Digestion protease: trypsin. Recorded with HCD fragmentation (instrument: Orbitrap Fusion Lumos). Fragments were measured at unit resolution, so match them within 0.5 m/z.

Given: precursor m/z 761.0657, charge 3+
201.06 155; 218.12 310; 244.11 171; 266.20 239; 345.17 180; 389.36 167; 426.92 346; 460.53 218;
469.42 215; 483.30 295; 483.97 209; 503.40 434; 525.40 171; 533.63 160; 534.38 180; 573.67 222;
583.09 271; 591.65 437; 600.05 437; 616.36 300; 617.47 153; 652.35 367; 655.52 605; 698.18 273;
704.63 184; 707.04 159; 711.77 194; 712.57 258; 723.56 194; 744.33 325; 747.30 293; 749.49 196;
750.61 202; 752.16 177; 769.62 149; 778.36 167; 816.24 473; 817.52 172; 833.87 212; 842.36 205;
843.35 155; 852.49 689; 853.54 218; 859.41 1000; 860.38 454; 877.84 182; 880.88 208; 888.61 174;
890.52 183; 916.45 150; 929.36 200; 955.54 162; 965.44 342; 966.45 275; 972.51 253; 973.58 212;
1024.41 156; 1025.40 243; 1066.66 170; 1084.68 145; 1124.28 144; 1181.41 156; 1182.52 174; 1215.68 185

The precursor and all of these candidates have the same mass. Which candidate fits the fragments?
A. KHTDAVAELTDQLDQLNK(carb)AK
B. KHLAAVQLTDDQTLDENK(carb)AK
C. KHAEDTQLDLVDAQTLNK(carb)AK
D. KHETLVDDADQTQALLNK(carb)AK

Selected: A, KHTDAVAELTDQLDQLNK(carb)AK.

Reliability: 0.90
Assigned peaks: 201.06 (y2-NH3), 218.12 (y2), 266.20 (b2), 389.36 (y3), 426.92 (b8 2+), 483.30 (b9 2+), 503.40 (y4), 533.63 (b10 2+), 591.65 (b11 2+), 616.36 (y5), 617.47 (y5 M+1), 652.35 (b6), 655.52 (b12 2+), 711.77 (b13 2+), 744.33 (y6), 769.62 (b14 2+), 833.87 (b15 2+), 852.49 (b8), 853.54 (b8 M+1), 859.41 (y7), 860.38 (y7 M+1), 880.88 (b16-H2O 2+), 955.54 (y8-NH3), 965.44 (b9), 972.51 (y8), 1066.66 (b10), 1215.68 (y10)